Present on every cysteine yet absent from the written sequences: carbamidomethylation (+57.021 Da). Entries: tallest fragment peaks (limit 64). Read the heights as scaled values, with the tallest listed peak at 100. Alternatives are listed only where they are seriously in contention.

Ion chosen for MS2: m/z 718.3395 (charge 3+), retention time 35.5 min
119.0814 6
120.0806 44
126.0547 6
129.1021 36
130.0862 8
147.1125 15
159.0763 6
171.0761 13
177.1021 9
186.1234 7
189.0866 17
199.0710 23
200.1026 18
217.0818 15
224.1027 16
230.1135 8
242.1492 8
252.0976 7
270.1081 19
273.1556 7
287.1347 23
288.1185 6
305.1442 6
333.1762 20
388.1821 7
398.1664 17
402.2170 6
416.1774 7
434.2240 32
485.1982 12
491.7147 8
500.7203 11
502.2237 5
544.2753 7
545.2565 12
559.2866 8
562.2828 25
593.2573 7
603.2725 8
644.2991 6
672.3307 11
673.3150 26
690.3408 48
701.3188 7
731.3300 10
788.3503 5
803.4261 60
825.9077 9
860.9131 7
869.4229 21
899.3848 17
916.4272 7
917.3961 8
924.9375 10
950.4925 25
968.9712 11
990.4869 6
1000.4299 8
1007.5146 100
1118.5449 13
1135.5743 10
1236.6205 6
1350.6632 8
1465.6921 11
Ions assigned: 120.0806 is imm. F, 129.1021 is y1-H2O, 130.0862 is y1-NH3, 147.1125 is y1, 159.0763 is internal-SA, 186.1234 is internal-GK, 189.0866 is a2, 199.0710 is b2-H2O, 200.1026 is internal-AQ, 217.0818 is b2, 230.1135 is internal-TQ, 242.1492 is internal-LQ, 270.1081 is b3-H2O, 273.1556 is internal-SGK, 287.1347 is internal-SAQ, 288.1185 is b3, 333.1762 is y3, 388.1821 is a4, 398.1664 is b4-H2O, 402.2170 is y7++, 416.1774 is b4, 434.2240 is y4, 485.1982 is b5-H2O, 500.7203 is b10-H2O++, 544.2753 is y5-H2O, 545.2565 is y5-NH3, 559.2866 is y10-H2O++, 562.2828 is y5, 593.2573 is b12-H2O++, 672.3307 is y6-H2O, 673.3150 is y6-NH3, 690.3408 is y6, 803.4261 is y7, 825.9077 is y15++, 860.9131 is y16-NH3++, 869.4229 is y16++, 899.3848 is b9-H2O, 917.3961 is b9, 924.9375 is y17-NH3++, 950.4925 is y8, 968.9712 is y18++, 990.4869 is y9-NH3, 1000.4299 is b10-H2O, 1007.5146 is y9, 1118.5449 is y10-NH3, 1135.5743 is y10, 1236.6205 is y11, 1350.6632 is y12, 1465.6921 is y13
Interpretation: ESAQSGKDNTQGFLQQTGEK - 99%
Modifications: none; Explained intensity: 88%; Cleavages seen: 16 of 19; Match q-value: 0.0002; Source protein: Seed maturation protein PM30 (PM30, Q9XET0); Species: Glycine max; Stretches of unproven order: E1-S2, G6-K7, G18-E19

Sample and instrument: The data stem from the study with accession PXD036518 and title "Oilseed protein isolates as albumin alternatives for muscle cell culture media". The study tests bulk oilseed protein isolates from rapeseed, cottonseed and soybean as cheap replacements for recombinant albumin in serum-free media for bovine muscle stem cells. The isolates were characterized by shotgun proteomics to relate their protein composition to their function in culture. Sample conditions: organism: Glycine max; material: soybean protein isolate; extract: alkaline extraction, acid precipitation, soluble at pH 7.2, ultrafiltration 3 kDa. Digestion was done with trypsin. Note that the data were acquired on Orbitrap Exploris 480 with HCD fragmentation.